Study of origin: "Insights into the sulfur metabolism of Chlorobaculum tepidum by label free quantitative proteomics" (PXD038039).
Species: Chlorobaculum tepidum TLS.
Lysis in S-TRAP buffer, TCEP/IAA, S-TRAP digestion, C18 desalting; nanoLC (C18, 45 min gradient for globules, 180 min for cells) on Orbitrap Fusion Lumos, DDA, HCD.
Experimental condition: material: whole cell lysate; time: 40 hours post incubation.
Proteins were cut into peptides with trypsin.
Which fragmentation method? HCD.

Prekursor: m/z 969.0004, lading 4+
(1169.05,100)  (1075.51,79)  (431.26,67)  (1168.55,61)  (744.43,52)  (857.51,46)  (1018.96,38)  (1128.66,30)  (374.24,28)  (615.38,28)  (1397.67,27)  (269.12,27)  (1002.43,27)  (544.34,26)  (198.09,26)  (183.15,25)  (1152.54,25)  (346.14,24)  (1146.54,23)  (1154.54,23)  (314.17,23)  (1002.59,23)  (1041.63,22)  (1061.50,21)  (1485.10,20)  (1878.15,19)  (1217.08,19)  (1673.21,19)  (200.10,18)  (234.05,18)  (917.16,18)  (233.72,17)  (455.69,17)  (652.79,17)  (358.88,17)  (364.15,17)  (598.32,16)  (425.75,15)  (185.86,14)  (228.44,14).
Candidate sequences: {"FSEIFEPDHTILEHPDEIWPIAQSALIEAIGNLK": "90%"}
Theoretical neutral mass: 3871.9673 Da
Precursor mass error: +1.4 ppm
Backbone bonds with an ion: 13 of 33
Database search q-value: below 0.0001
Measured neutral mass: 3871.972 Da
Residues the ladder does not order: F1-E3, I4-E17, I21-Q23, A25-L26, N32-K34
Interpreted peaks: 374.24 is y3, 431.26 is y4, 544.34 is y5, 615.38 is y6, 744.43 is y7, 857.51 is y8, 1041.63 is y10, 1128.66 is y11, 364.15 is b3, 1018.96 is b17 2+, 1075.51 is b18 2+, 1168.55 is b19 2+, 1217.08 is b20 2+, 346.14 is b3-H2O, 200.10 is internal AQ, 314.17 is internal IEA, 1169.05 is b19 2+ M+1